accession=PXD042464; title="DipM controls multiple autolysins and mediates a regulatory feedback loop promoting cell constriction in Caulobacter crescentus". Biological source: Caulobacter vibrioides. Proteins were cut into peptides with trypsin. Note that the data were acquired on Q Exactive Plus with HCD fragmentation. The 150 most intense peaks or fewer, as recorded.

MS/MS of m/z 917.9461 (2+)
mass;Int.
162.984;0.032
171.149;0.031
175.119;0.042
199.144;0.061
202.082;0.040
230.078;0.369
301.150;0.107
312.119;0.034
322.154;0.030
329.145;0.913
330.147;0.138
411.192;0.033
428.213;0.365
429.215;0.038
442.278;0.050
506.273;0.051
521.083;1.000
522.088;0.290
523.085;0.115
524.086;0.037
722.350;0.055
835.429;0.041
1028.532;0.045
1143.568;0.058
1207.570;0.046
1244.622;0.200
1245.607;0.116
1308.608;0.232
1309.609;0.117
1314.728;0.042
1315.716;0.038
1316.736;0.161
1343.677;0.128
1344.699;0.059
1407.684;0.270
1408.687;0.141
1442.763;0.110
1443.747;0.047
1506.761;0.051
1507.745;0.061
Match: NDVVVTDQELTDAIM(ox)R (0.99)
Formula: C75H127N21O30S | Cleavages seen: 10 of 15 | Protein match: Trigger factor (tig, B8GX17) | Observed mass: 1833.878 Da | Residues whose order the peaks leave open: N1-D2, D7-E9, T11-D12, A13-I14
Fragment ions: y1 (175.119); y2 (322.154); y4 (506.273); y6 (722.350); y7 (835.429); y10 (1207.570); y11 (1308.608); y12 (1407.684); y13 (1506.761); b2 (230.078); b3 (329.145); b4 (428.213); y4-CH4SO (442.278); y9-CH4SO (1028.532); y10-CH4SO (1143.568); y12-CH4SO (1343.677); b3-NH3 (312.119); b4-NH3 (411.192); a2 (202.082); a3 (301.150); int(VV-CO) (171.149); int(VV) (199.144); b3 isotope (330.147); b4 isotope (429.215); y11 isotope (1309.609); y12 isotope (1408.687)